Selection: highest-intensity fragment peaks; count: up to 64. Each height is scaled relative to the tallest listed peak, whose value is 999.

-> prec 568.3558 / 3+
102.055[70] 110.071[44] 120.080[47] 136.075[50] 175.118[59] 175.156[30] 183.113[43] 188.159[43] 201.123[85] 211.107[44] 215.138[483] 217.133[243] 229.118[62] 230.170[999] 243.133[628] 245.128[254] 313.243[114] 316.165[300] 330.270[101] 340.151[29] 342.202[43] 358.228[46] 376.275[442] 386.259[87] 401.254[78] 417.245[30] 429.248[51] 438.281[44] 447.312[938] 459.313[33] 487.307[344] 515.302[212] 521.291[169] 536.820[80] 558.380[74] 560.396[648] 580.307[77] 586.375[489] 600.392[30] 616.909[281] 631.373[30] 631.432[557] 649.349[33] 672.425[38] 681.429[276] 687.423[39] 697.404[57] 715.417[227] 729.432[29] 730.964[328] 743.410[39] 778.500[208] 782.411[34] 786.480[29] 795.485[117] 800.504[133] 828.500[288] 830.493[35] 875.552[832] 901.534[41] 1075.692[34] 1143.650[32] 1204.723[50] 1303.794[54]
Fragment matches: intact tag (230.17); y2 (447.31); y6 (875.55); y3 (560.40); b2 (243.13); y4 (631.43); internal VEK[TMT6plex] (586.38); a2 (215.14); y1 (376.28); internal EK[TMT6plex] (487.31); y9^2+ (730.96); internal PFA (316.17); b5 (828.50); y7^2+ (616.91); y8^2+ (681.43); internal PF (245.13); internal PF-28 (217.13); internal EVEK[TMT6plex] (715.42); y5 (778.50); a5 (800.50); y10^2+ (795.49); internal EV-28 (201.12); imm. E (102.06); internal EV (229.12); internal PFAI (429.25); imm. F (120.08); y6^2+ (438.28); internal EV-18 (211.11); b3 (342.20); y8-18^2+ (672.43); internal EK[TMT6plex]-28 (459.31); b8 (1143.65); y10-18^2+ (786.48)
Proposed sequence: IEVEK[TMT6plex]PFAIAK[TMT6plex]
Assignment confidence: 0.99
PTMs: a TMT 6/10/11-plex tag on K5 and a TMT 6/10/11-plex tag on K11
Theoretical neutral mass: 1702.0435 Da
Precursor mass error: +1.2 ppm
Explained intensity: 84%
Backbone bonds with an ion: 10 of 10
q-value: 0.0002
From protein: Peptidyl-prolyl cis-trans isomerase (PPIB, G3XEW6)
Residues: 205-215
Order taken from the database: none

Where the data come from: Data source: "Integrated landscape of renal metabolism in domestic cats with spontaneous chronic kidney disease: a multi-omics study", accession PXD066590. The sample analysed here came from Felis catus. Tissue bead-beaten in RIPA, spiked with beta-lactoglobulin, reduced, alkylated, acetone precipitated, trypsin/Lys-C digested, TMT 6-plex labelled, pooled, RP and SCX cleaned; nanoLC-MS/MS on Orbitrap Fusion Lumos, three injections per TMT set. The sample: material: kidney cortex. Proteins were digested with trypsin. The instrument in this experiment was Orbitrap Fusion Lumos.